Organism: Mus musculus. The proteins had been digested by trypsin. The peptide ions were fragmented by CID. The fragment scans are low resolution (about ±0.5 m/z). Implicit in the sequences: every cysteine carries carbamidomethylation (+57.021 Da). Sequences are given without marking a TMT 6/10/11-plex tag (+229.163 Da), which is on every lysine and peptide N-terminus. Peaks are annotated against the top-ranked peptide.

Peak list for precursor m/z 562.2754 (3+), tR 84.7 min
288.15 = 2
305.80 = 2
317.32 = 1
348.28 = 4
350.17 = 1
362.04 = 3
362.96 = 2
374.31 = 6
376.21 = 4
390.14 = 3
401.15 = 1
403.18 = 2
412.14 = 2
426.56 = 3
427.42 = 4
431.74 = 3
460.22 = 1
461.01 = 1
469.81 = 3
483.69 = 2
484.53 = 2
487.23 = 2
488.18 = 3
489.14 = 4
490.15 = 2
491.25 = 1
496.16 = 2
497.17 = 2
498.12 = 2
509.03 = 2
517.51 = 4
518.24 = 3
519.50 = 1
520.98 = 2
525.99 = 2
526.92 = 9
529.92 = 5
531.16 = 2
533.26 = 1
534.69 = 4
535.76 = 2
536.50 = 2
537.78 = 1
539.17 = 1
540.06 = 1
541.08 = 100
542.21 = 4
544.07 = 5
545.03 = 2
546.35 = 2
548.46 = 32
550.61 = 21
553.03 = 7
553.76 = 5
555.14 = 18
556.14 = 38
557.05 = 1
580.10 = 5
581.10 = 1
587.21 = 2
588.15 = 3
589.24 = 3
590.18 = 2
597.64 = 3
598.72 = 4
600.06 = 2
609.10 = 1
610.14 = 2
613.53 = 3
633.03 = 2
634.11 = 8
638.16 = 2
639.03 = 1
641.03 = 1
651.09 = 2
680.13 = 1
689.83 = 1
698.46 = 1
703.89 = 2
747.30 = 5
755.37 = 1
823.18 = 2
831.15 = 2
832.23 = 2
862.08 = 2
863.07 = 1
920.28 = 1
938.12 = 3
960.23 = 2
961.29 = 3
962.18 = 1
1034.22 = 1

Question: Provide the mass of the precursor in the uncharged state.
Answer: 1683.804 Da, where the mass equals 3 times (m/z − 1.00728).

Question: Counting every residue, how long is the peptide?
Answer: It contains 12 residues.

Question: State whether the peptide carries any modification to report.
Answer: Yes. Modification(s): oxidation to kynurenine on W9.

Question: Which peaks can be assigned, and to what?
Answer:
precursor-H2O 3+: 556.14
y4: 580.10
b4: 747.30
y3: 390.14
y8 2+: 469.81
y5: 651.09
y7: 823.18
y4 isotope: 581.10

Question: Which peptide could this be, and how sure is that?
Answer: EQFLDGDAW(+3.99)TNR
Confidence: 85%
Alternative assignments: something unlisted (15%)

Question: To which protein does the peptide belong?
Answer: Calreticulin (Calr, P14211), residues 25 to 36.